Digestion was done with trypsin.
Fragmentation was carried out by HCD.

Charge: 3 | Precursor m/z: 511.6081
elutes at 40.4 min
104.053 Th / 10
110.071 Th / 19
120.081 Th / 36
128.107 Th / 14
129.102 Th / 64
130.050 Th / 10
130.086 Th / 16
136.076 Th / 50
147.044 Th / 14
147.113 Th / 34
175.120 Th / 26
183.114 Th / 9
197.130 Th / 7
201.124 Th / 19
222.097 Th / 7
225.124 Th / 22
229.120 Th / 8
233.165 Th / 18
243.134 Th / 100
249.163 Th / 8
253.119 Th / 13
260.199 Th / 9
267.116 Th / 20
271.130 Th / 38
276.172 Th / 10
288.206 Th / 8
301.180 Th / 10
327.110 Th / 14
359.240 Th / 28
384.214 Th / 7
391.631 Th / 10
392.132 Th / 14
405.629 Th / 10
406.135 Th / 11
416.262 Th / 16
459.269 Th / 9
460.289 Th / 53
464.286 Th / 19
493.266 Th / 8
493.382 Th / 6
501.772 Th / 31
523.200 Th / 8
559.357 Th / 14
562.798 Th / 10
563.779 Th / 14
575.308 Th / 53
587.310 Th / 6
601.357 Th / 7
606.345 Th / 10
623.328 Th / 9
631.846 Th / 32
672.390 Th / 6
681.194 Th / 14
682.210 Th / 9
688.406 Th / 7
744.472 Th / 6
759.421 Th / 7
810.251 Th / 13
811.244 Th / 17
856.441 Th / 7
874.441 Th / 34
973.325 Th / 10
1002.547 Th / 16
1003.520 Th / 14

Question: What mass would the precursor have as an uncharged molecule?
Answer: 1531.802 Da, which is the difference m/z − 1.00728 multiplied by 3.

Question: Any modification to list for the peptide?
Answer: Yes - acetylation on the N-terminus.

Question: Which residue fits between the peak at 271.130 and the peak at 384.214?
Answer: The gap equals 113.084 and corresponds to leucine or isoleucine (L/I), which has a residue mass of 113.084.

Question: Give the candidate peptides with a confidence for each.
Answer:
* (+42.01)-DLLFKDSAHGFLK: 99%

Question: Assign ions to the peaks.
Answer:
147.113 → y1
260.199 → y2
464.286 → y4
601.357 → y5
301.180 → y5^2
672.390 → y6
759.421 → y7
874.441 → y8
1002.547 → y9
501.772 → y9^2
575.308 → y10^2
631.846 → y11^2
271.130 → b2
384.214 → b3
563.779 → b10^2
129.102 → y1-18
130.086 → y1-17
856.441 → y8-18
493.266 → y9-17^2
623.328 → y11-17^2
253.119 → b2-18
130.050 → a1
243.134 → a2
276.172 → int. FK
110.071 → imm. H
120.081 → imm. F

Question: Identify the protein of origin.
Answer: Serotransferrin (TF, P02787), residues 311 to 323.

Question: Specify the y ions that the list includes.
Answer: y1, y2, y4, y5, y6, y7, y8, y9, y10 and y11.